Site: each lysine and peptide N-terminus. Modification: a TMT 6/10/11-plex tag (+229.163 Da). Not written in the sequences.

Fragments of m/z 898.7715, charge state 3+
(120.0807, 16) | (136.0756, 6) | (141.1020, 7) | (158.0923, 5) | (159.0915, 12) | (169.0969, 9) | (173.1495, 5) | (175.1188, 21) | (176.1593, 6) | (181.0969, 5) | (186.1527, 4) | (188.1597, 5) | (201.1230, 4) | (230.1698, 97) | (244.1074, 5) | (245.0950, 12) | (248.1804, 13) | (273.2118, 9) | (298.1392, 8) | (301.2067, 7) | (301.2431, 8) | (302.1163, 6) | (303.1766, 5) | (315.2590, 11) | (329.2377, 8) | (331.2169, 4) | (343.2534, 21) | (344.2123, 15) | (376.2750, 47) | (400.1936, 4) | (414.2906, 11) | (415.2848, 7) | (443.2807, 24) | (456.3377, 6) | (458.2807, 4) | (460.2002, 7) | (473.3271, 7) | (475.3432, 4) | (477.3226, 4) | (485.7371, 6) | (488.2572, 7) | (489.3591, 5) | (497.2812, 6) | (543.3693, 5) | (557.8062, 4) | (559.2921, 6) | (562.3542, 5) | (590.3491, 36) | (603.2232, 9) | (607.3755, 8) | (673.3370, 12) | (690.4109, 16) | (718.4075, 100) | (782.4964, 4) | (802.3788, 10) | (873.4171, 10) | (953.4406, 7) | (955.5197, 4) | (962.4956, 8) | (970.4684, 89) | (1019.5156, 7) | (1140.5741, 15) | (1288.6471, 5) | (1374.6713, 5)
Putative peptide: NVFQPM(+15.99)GWDSFGLPAENAANQR [99%]
Theoretical neutral mass: 2693.2859 Da
Error: +2.5 ppm
Explained intensity: 71%
Source protein: leucine--tRNA ligase (LeuRS-m, Q9VZ82)
Residues: 101-122
Observed mass: 2693.293 Da
Order taken from the database: P5-M6, W8-D9, S10-F11, G12-L13, A19-N20
Assignments:
  120.0807 imm F
  141.1020 PA-CO internal
  158.0923 y1-NH3
  159.0915 imm W
  169.0969 PA internal
  175.1188 y1
  230.1698 cleaved tag
  244.1074 GW internal
  245.0950 PM(+15.99) internal
  298.1392 PAE internal
  302.1163 PM(+15.99)G internal
  303.1766 y2
  344.2123 b1
  400.1936 y3-NH3
  415.2848 a2
  443.2807 b2
  485.7371 y9(2+)
  488.2572 y4
  559.2921 y5
  562.3542 a3
  590.3491 b3
  603.2232 PM(+15.99)GWD internal
  673.3370 y6
  690.4109 a4
  718.4075 b4
  802.3788 y7
  873.4171 y8
  953.4406 y9-NH3
  955.5197 b7-CH4SO
  962.4956 b6
  970.4684 y9
  1019.5156 b7
  1140.5741 y11
  1374.6713 y13

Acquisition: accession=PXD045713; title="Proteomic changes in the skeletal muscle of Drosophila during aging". Taxonomy: Drosophila melanogaster. Sample conditions: run type: fraction series; strain: w1118; material: thorax (skeletal muscle), male; mixed conditions: age 1 week and 8 weeks; fraction: 6. The protease used was trypsin. Mass spectrometer: Orbitrap Fusion. Fragmentation method: HCD.